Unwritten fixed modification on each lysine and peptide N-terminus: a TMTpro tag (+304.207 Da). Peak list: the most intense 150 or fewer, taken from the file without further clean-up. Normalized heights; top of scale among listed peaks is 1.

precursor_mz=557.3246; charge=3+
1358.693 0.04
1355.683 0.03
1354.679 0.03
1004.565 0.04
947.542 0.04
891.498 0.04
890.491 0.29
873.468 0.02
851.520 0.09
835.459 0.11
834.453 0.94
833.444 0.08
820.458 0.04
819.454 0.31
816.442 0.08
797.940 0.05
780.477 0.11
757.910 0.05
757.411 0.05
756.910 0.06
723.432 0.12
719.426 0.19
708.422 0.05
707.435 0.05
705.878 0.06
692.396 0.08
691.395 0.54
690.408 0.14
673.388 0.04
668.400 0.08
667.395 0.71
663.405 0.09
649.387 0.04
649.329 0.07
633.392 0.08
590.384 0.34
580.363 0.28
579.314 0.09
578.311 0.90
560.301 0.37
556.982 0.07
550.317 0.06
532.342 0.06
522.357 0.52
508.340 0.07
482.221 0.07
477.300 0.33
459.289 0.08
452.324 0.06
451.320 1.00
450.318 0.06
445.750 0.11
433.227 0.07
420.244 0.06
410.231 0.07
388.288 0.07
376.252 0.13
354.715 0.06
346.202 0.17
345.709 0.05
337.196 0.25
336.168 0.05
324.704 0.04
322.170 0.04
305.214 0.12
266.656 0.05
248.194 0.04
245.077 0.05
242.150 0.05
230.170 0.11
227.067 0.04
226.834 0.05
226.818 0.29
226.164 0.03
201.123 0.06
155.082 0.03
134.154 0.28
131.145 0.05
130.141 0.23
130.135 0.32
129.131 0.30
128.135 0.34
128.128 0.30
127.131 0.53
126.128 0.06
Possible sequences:
1. DGTLQALSEK	0.99
Modified residues: only the fixed ones | Molecular formula: C60[13C]14H126N14[15N]4O24 | Theoretical neutral mass: 1668.9543 Da | Precursor mass error: -1.4 ppm | Cleavages seen: 8 of 9 | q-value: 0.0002 | Measured neutral mass: 1668.952 Da
Explained peaks:
451.320 y1
578.311 b3
667.395 y3
691.395 b4
127.131 tag reporter
560.301 b3-H2O
128.135 tag reporter
130.135 tag reporter
819.454 b5
128.128 tag reporter
129.131 tag reporter
890.491 b6
134.154 tag reporter
580.363 y2
130.141 tag reporter
305.214 whole tag
780.477 y4
851.520 y5
663.405 a4
579.314 b3 13C
668.400 y3 13C
692.396 b4 13C
452.324 y1 13C
201.123 int. LS
550.317 a3
420.244 b1
126.128 tag reporter
242.150 int. LQ
131.145 tag reporter
820.458 b5 13C
649.387 y3-H2O
891.498 b6 13C
673.388 b4-H2O
226.164 y1²⁺
873.468 b6-NH3

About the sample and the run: The peptides come from proteins digested with trypsin. Instrument for these spectra: Orbitrap Fusion Lumos.